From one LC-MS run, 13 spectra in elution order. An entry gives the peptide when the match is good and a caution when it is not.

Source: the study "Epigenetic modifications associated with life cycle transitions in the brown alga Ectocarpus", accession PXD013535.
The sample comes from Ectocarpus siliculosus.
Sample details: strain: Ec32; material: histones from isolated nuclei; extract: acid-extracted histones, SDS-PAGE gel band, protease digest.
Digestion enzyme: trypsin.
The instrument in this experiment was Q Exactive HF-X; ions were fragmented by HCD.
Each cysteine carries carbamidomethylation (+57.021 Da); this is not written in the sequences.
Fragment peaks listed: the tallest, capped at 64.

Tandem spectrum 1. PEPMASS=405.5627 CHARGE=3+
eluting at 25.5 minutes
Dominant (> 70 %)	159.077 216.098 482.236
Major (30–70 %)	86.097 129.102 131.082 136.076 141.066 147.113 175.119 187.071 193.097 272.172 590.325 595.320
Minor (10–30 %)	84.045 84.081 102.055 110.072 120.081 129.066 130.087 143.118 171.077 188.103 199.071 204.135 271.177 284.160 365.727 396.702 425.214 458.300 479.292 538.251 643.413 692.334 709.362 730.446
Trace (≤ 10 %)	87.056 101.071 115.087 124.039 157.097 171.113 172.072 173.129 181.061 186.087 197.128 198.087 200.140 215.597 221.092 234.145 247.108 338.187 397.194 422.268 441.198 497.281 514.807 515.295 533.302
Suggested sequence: GEAGGLSGKPLTK (99%)
Modified residues: none
Theoretical neutral mass: 1213.6667 Da
Precursor mass error: -0.3 ppm
Explained intensity: 35%
Bond coverage: 7 of 12
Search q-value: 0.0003
Species: Ectocarpus siliculosus
Precursor neutral mass: 1213.666 Da
Peaks accounted for:
- immonium E-H2O, 84.045
- immonium K-NH3, 84.081
- immonium L/I, 86.097
- immonium E, 102.055
- y1-H2O+, 129.102
- y1-NH3+, 130.087
- y1+, 147.113
- a2+, 159.077
- internal AGG, 186.087
- b2+, 187.071
- y7++, 365.727
- y8++, 422.268
- y4+, 458.300
- y10++, 479.292
- y11++, 514.807
- y6+, 643.413
- y7+, 730.446

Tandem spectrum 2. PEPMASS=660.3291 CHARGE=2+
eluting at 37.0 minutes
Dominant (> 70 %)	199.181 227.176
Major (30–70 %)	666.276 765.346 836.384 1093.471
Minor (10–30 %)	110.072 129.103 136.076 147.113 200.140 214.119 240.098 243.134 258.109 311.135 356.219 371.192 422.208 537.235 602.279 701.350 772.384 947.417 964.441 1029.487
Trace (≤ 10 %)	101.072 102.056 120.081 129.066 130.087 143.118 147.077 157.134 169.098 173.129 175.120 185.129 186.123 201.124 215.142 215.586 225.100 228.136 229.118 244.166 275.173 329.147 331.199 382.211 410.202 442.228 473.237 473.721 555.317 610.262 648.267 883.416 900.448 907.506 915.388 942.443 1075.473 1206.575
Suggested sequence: ILEQAVEDM[Oxidation]QK (99%)
Modified residues: oxidation on M9
Theoretical neutral mass: 1318.6439 Da
Precursor mass error: -0.2 ppm
Explained intensity: 76%
Bond coverage: 10 of 10
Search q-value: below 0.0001
Species: Ectocarpus siliculosus
Precursor neutral mass: 1318.644 Da
Peaks accounted for:
- immonium Q, 101.072
- immonium E, 102.056
- y1-H2O+, 129.103
- y1-NH3+, 130.087
- y1+, 147.113
- a2+, 199.181
- internal VE-CO, 201.124
- internal LE-CO, 215.142
- b2+, 227.176
- internal VE, 229.118
- internal EQ-H2O, 240.098
- internal LE, 243.134
- internal EQ, 258.109
- y2+, 275.173
- internal EQA-H2O, 311.135
- internal EQA, 329.147
- b3+, 356.219
- internal LEQ, 371.192
- y3+, 422.208
- internal LEQA, 442.228
- y4-CH4SO+, 473.237
- y8-H2O++, 473.721
- y4+, 537.235
- b5+, 555.317
- y5-CH4SO+, 602.279
- y5-H2O+, 648.267
- y5+, 666.276
- y6-CH4SO+, 701.350
- y6+, 765.346
- y7-CH4SO+, 772.384
- y7+, 836.384
- y8-CH4SO+, 900.448
- y8-NH3+, 947.417
- y8+, 964.441
- y9-CH4SO+, 1029.487
- y9-H2O+, 1075.473
- y10+, 1206.575

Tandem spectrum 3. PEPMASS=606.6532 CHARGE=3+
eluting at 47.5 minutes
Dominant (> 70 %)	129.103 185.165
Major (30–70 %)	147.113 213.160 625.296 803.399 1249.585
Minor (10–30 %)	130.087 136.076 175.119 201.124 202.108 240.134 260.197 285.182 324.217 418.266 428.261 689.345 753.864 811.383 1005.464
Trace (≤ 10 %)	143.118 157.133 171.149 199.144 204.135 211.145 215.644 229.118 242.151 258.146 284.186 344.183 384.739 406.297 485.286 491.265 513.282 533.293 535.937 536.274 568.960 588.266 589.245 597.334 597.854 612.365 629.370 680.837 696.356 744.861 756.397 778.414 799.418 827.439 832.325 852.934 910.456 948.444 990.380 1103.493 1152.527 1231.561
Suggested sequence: LVVEKPFGHDYDSALK (99%)
Modified residues: none
Theoretical neutral mass: 1816.9359 Da
Precursor mass error: +1.0 ppm
Explained intensity: 69%
Bond coverage: 14 of 15
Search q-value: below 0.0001
Species: Ectocarpus siliculosus
Precursor neutral mass: 1816.938 Da
Peaks accounted for:
- y1-H2O+, 129.103
- y1-NH3+, 130.087
- immonium Y, 136.076
- y1+, 147.113
- internal VV-CO, 171.149
- a2+, 185.165
- internal VV, 199.144
- y4-NH3++, 201.124
- b2+, 213.160
- internal VE, 229.118
- y5-H2O++, 258.146
- y2+, 260.197
- y4+, 418.266
- y5+, 533.293
- y14+++, 535.937
- y14+++ iso1, 536.274
- y15+++, 568.960
- y11++, 625.296
- y12-NH3++, 680.837
- y12++, 689.345
- y6+, 696.356
- y13-H2O++, 744.861
- y13++, 753.864
- y14++, 803.399
- y7+, 811.383
- y15++, 852.934
- y8+, 948.444
- y9+, 1005.464
- y10+, 1152.527
- y11+, 1249.585

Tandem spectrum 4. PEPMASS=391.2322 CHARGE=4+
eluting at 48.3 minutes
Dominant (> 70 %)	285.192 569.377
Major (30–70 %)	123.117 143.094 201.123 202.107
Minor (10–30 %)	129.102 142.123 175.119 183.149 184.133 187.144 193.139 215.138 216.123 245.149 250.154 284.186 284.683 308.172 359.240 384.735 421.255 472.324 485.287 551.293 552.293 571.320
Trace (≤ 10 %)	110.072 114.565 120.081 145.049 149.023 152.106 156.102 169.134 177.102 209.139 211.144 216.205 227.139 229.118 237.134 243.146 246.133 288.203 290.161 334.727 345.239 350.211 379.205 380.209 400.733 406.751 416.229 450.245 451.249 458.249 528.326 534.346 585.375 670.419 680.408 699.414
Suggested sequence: HVAILLDTKGPEIR (90%)
Modified residues: none
Theoretical neutral mass: 1560.8988 Da
Precursor mass error: +0.6 ppm
Explained intensity: 13%
Bond coverage: 9 of 13
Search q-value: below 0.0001
Species: Ectocarpus siliculosus
Precursor neutral mass: 1560.900 Da
Peaks accounted for:
- immonium H, 110.072
- y1+, 175.119
- a2+, 209.139
- b2+, 237.134
- y2+, 288.203
- b3-H2O+, 290.161
- b3+, 308.172
- y6++, 350.211
- y7++, 400.733
- b4+, 421.255
- y8++, 458.249
- y5+, 571.320
- y6+, 699.414

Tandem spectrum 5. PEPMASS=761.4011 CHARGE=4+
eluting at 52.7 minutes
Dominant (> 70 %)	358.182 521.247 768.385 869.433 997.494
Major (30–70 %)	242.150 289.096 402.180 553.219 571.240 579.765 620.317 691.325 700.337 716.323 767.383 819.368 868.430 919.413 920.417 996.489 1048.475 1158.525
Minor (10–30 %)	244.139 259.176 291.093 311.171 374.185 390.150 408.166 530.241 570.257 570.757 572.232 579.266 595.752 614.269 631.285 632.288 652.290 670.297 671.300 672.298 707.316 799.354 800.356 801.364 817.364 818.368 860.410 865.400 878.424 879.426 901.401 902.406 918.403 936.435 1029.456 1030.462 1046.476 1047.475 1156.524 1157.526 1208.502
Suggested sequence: RGQIKPGVTTLVEPTSGNTGIACAM[Oxidation]VAAAR (60%)
Precursor neutral mass: 3041.575 Da
Peaks accounted for:
- y8+, 865.400
- y9-NH3+, 919.413
- y9+, 936.435

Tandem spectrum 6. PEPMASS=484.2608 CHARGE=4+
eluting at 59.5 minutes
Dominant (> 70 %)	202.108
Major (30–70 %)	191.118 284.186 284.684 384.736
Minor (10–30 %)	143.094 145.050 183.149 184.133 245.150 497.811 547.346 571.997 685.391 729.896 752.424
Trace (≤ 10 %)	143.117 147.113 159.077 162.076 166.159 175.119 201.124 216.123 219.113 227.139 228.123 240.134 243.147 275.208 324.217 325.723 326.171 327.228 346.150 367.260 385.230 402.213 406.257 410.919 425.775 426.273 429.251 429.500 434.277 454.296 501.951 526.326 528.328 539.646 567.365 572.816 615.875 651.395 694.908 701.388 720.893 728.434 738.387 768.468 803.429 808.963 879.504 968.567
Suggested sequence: GTVAFGSGLHQWGFTLKK (90%)
Modified residues: none
Theoretical neutral mass: 1933.0210 Da
Precursor mass error: -3.6 ppm
Explained intensity: 9%
Bond coverage: 8 of 17
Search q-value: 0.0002
Species: Ectocarpus siliculosus
Precursor neutral mass: 1933.014 Da
Peaks accounted for:
- y1+, 147.113
- b2+, 159.077
- b3-H2O+, 240.134
- y2+, 275.208
- y9++, 572.816
- y12++, 701.388
- y13-H2O++, 720.893
- y13++, 729.896
- y14++, 803.429
- y7+, 879.504

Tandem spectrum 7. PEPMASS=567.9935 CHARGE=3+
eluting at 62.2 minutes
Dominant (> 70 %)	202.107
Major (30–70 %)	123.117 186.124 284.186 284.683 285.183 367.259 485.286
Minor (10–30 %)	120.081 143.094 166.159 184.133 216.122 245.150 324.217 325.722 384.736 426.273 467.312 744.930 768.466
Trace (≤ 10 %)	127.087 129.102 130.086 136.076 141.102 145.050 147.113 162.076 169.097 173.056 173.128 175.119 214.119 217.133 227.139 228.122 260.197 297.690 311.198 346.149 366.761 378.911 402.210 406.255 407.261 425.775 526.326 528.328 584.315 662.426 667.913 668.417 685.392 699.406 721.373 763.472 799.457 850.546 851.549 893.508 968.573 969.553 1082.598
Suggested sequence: NVGARPGSSITAALFLK (90%)
Modified residues: none
Theoretical neutral mass: 1700.9574 Da
Precursor mass error: +0.8 ppm
Explained intensity: 16%
Bond coverage: 6 of 16
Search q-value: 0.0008
Species: Ectocarpus siliculosus
Precursor neutral mass: 1700.959 Da
Peaks accounted for:
- immonium F, 120.081
- y1-H2O+, 129.102
- y1-NH3+, 130.086
- y1+, 147.113
- a2+, 186.124
- b2+, 214.119
- y2+, 260.197
- y3+, 407.261
- y6+, 662.426
- b8-H2O+, 721.373
- y15++, 744.930
- y7+, 763.472

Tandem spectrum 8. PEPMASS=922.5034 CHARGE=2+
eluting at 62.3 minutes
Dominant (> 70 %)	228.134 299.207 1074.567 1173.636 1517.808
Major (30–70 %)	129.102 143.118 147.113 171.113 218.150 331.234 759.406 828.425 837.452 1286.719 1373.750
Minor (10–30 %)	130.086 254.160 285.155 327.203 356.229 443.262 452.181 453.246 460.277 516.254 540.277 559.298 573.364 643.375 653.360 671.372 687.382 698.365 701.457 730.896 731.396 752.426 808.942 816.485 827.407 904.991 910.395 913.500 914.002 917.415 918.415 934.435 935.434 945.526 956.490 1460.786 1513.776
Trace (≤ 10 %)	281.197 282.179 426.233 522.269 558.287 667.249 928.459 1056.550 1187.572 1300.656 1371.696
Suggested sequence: GLGVGSSLVEEDKLELAK (99%)
Modified residues: none
Theoretical neutral mass: 1842.9939 Da
Precursor mass error: -0.9 ppm
Explained intensity: 78%
Bond coverage: 16 of 17
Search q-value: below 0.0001
Species: Ectocarpus siliculosus
Precursor neutral mass: 1842.992 Da
Peaks accounted for:
- y1-H2O+, 129.102
- y1-NH3+, 130.086
- a2+, 143.118
- y1+, 147.113
- b2+, 171.113
- y2+, 218.150
- b3+, 228.134
- a4+, 299.207
- b4+, 327.203
- y3+, 331.234
- b6-H2O+, 453.246
- y4+, 460.277
- b7-H2O+, 540.277
- b7+, 558.287
- y5+, 573.364
- a8+, 643.375
- b8-H2O+, 653.360
- b8+, 671.372
- y12++, 687.382
- y6+, 701.457
- y13++, 730.896
- y13++ iso1, 731.396
- b9-H2O+, 752.426
- y14++, 759.406
- y15++, 808.942
- y7+, 816.485
- y16++, 837.452
- precursor-H2O++, 913.500
- precursor-H2O++ iso1, 914.002
- y8+, 945.526
- y9-H2O+, 1056.550
- y9+, 1074.567
- y10+, 1173.636
- y11+, 1286.719
- y12+, 1373.750
- y13+, 1460.786
- b15+, 1513.776
- y14+, 1517.808

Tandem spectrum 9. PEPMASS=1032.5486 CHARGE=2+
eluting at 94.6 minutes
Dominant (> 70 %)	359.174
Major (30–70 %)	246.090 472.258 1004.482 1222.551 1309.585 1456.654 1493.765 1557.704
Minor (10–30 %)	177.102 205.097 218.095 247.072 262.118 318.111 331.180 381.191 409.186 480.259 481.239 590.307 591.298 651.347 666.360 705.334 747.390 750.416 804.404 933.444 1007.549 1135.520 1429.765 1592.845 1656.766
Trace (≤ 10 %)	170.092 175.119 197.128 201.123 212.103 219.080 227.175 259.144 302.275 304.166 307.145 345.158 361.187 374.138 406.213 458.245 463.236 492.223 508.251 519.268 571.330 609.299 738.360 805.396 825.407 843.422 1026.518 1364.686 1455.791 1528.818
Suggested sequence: NMLIVPEM[Oxidation]IGSIVGIYNGK (90%)
Modified residues: oxidation on M8
Theoretical neutral mass: 2063.0795 Da
Precursor mass error: +1.5 ppm
Explained intensity: 35%
Bond coverage: 8 of 18
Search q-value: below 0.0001
Species: Ectocarpus siliculosus
Precursor neutral mass: 2063.083 Da
Peaks accounted for:
- a2+, 218.095
- b2+, 246.090
- a3+, 331.180
- b3+, 359.174
- internal PEM[Oxidation], 374.138
- b4+, 472.258
- y4+, 481.239
- b5+, 571.330
- y6+, 651.347
- y14++, 747.390
- y7+, 750.416
- y10+, 1007.549
- y14-CH4SO+, 1429.765
- y14+, 1493.765
- y15+, 1592.845

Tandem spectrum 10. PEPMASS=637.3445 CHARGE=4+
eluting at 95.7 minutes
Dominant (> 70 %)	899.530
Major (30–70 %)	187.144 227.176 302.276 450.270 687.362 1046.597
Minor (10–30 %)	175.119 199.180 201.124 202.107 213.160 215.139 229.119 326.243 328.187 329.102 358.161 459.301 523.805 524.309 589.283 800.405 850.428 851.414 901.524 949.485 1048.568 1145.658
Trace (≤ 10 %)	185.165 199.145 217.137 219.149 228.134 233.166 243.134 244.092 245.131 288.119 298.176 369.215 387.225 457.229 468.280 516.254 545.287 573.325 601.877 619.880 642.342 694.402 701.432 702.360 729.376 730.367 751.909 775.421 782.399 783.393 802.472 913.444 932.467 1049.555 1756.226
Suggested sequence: TLTAVQDAMLEDLVFPTEIVGKR (99%)
Modified residues: none
Theoretical neutral mass: 2545.3462 Da
Precursor mass error: +1.1 ppm
Explained intensity: 61%
Bond coverage: 12 of 22
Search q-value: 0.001
Species: Ectocarpus siliculosus
Precursor neutral mass: 2545.349 Da
Peaks accounted for:
- y1+, 175.119
- internal LV-CO, 185.165
- a2+, 187.144
- internal DL-CO, 201.124
- internal LV, 213.160
- b2+, 215.139
- internal ML-CO, 217.137
- internal VQ, 228.134
- internal DL, 229.119
- internal LE, 243.134
- internal QD, 244.092
- internal ML, 245.131
- b3-H2O+, 298.176
- internal DLV, 328.187
- internal LED, 358.161
- b4-H2O+, 369.215
- b4+, 387.225
- y8++, 450.270
- internal EDLV, 457.229
- y4+, 459.301
- b5-H2O+, 468.280
- y9++, 523.805
- y9++ iso1, 524.309
- y6+, 701.432
- b7+, 729.376
- y13++, 751.909
- b8-H2O+, 782.399
- b8-NH3+, 783.393
- b8+, 800.405
- y7+, 802.472
- y8+, 899.530
- b9-H2O+, 913.444
- y9+, 1046.597
- y10+, 1145.658

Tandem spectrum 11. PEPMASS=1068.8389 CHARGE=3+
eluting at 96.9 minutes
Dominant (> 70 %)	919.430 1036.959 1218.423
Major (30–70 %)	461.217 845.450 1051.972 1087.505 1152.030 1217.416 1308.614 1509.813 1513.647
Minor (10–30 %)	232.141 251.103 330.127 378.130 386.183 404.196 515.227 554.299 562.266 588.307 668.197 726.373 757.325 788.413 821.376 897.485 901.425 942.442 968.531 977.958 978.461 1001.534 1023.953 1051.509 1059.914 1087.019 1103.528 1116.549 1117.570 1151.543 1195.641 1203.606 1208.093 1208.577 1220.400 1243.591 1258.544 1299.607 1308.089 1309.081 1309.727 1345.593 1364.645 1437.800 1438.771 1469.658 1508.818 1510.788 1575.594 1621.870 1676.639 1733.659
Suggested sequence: VDDFLEALEAFALEKPASGGGGGGGGGGGGGGGGGGGR (90%)
Modified residues: none
Theoretical neutral mass: 3203.4868 Da
Precursor mass error: +2.5 ppm
Explained intensity: 25%
Bond coverage: 15 of 37
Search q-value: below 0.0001
Species: Ectocarpus siliculosus
Precursor neutral mass: 3203.495 Da
Peaks accounted for:
- y2+, 232.141
- b3+, 330.127
- internal DDF, 378.130
- y5-NH3+, 386.183
- y23++, 757.325
- y24++, 821.376
- y26++, 942.442
- y27++, 977.958
- y27++ iso1, 978.461
- y28++, 1051.509
- y29++, 1087.019
- b10+, 1103.528
- b23++, 1116.549
- y30++, 1151.543
- y31++, 1208.093
- y32++, 1243.591
- y20+, 1258.544
- y33-NH3++, 1299.607
- y33++, 1308.089
- y34++, 1364.645
- y23+, 1513.647

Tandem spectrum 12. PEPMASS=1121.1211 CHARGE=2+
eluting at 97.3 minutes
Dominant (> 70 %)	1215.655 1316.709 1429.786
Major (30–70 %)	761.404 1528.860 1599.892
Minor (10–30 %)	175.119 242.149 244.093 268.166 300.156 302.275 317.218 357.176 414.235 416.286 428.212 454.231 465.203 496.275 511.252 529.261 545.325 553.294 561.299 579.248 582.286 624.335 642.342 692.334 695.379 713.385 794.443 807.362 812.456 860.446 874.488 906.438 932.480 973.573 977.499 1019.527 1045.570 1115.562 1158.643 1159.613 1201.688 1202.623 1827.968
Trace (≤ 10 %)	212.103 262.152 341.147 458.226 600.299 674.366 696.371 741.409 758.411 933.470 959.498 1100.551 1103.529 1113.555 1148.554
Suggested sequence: ATLQDLAVLTGGQVISEEVGLK (99%)
Modified residues: none
Theoretical neutral mass: 2240.2264 Da
Precursor mass error: +0.6 ppm
Explained intensity: 64%
Bond coverage: 14 of 21
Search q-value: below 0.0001
Species: Ectocarpus siliculosus
Precursor neutral mass: 2240.228 Da
Peaks accounted for:
- internal LQ, 242.149
- internal QD, 244.093
- b3-H2O+, 268.166
- internal DLA, 300.156
- y3+, 317.218
- internal LQD, 357.176
- b4+, 414.235
- y4+, 416.286
- internal QDLA, 428.212
- internal TLQD, 458.226
- b5-H2O+, 511.252
- b5+, 529.261
- y5+, 545.325
- b6-H2O+, 624.335
- b6+, 642.342
- y6+, 674.366
- b7-H2O+, 695.379
- b7+, 713.385
- y7+, 761.404
- b8-H2O+, 794.443
- b8+, 812.456
- y8+, 874.488
- y11+, 1158.643
- y12+, 1215.655
- y13+, 1316.709
- y14+, 1429.786
- y15+, 1528.860
- y16+, 1599.892

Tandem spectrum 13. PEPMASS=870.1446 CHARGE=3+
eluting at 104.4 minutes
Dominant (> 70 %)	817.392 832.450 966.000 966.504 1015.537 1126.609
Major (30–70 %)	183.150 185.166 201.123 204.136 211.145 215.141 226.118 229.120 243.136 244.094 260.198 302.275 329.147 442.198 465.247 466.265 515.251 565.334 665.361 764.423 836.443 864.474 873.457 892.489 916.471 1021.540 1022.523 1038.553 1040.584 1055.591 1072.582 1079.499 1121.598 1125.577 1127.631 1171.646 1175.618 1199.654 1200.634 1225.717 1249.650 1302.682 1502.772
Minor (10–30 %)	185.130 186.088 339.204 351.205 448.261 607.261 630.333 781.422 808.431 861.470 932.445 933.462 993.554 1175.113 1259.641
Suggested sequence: LPGPTIVVSELAEMMEVRPAEVLK (90%)
Modified residues: none
Theoretical neutral mass: 2607.4016 Da
Precursor mass error: +4.0 ppm
Explained intensity: 39%
Bond coverage: 12 of 23
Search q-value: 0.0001
Species: Ectocarpus siliculosus
Precursor neutral mass: 2607.412 Da
Peaks accounted for:
- a2+, 183.150
- b2+, 211.145
- y2+, 260.198
- b5-H2O+, 448.261
- b5+, 466.265
- internal PGPTIV, 565.334
- y14++, 808.431
- y23+++, 832.450
- precursor-NH3+++, 864.474
- y16++, 916.471
- y17++, 966.000
- y17++ iso1, 966.504
- b10+, 993.554
- y18++, 1015.537
- b21++, 1125.577
- y10+, 1171.646
- b22++, 1175.113
- b22++ iso1, 1175.618
- y22++, 1199.654
- y11+, 1302.682
- y13+, 1502.772